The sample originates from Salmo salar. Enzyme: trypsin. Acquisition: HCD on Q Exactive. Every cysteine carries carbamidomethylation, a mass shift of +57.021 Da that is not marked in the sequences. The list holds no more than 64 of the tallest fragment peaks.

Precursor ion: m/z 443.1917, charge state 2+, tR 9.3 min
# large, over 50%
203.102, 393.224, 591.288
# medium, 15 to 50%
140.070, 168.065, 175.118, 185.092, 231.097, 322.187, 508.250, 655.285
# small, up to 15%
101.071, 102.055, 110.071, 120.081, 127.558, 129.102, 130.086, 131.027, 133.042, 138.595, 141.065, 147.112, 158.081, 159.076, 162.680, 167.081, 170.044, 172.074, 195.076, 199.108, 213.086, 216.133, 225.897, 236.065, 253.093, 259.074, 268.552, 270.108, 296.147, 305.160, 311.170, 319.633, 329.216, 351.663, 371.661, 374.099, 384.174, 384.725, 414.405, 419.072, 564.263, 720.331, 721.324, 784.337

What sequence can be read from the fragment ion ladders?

With m/z 443.1917 and charge 2+, the precursor has a neutral mass of 884.369 Da.

y ions read from the C-terminal end; the starting point is water plus a proton (19.018):
y1 175.118: +156.100 = R
y2 322.187: +147.069 = F
y3 393.224: +71.037 = A
y4 508.250: +115.026 = D
y5 655.285: +147.035 = M(+15.99)
Taking the last y ion from MH+ leaves 230.09 = a gap that could be E + T, or M + V

So far the sequence reads <gap 230.09>M(ox)DAFR, with masses in place of the unread parts.

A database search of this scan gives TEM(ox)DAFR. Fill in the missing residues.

230.09: TE, 230.090 by calculation
Peptide mass: 884.370 Da (calculated).

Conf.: very strong
Assigned peaks:
| m/z | ion |
|---|---|
| 102.055 | immonium E |
| 120.081 | immonium F |
| 175.118 | y1 |
| 203.102 | a2 |
| 213.086 | b2-H2O |
| 231.097 | b2 |
| 305.160 | y2-NH3 |
| 319.633 | y5-NH3²⁺ |
| 322.187 | y2 |
| 393.224 | y3 |
| 508.250 | y4 |
| 591.288 | y5-CH4SO |
| 655.285 | y5 |
| 720.331 | y6-CH4SO |